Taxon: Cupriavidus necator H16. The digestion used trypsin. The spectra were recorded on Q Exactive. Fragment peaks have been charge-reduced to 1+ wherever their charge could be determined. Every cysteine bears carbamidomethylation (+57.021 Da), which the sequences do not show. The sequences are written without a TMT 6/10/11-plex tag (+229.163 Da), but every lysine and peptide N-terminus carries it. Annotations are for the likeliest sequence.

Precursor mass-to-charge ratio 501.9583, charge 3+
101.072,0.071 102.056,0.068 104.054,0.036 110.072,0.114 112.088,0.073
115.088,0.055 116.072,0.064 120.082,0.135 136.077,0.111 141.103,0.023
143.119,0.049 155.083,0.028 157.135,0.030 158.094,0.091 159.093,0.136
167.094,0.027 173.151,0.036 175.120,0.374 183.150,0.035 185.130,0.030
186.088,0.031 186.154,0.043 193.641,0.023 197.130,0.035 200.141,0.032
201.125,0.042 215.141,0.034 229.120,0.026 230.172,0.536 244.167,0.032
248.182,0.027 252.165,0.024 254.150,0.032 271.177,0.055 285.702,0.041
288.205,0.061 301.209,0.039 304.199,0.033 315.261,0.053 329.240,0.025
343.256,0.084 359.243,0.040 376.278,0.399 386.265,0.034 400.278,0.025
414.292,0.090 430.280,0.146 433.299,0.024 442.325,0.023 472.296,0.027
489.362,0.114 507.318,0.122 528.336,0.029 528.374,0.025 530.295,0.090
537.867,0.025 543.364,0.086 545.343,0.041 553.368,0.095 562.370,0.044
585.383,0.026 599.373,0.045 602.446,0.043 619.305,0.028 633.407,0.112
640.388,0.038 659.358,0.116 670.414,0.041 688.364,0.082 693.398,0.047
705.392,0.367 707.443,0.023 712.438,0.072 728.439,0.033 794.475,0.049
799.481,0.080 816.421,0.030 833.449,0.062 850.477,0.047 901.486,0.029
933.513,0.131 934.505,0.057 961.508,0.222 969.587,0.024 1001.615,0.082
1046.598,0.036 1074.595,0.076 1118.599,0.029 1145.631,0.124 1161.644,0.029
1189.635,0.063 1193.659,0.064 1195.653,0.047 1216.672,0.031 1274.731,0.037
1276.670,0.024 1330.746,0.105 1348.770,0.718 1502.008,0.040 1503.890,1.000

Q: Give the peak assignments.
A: 175.120 y1, 288.205 y2, 359.243 y3, 430.280 y4, 543.364 y5, 728.439 y7, 799.481 y8, 1118.599 y11, 193.641 b1^2, 705.392 b4, 833.449 b6, 961.508 b7, 1074.595 b8, 1145.631 b9, 1216.672 b10, 158.094 y1-17, 271.177 y2-17, 688.364 b4-17, 816.421 b6-17, 562.370 a3, 933.513 a7, 1046.598 a8, 101.072 Imm-Q, 112.088 Imm-R-17, 120.082 Imm-F, 230.172 cleaved tag

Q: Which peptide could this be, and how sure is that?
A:
  RGFDAGQIAALR [0.99]

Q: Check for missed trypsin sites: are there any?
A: 1: after R1.

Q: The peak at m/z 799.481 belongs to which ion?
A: The peak at m/z 799.481 is y8: the last 8 residues (AGQIAALR), charge 1+.

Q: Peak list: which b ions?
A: b1, b4, b6, b7, b8, b9 and b10.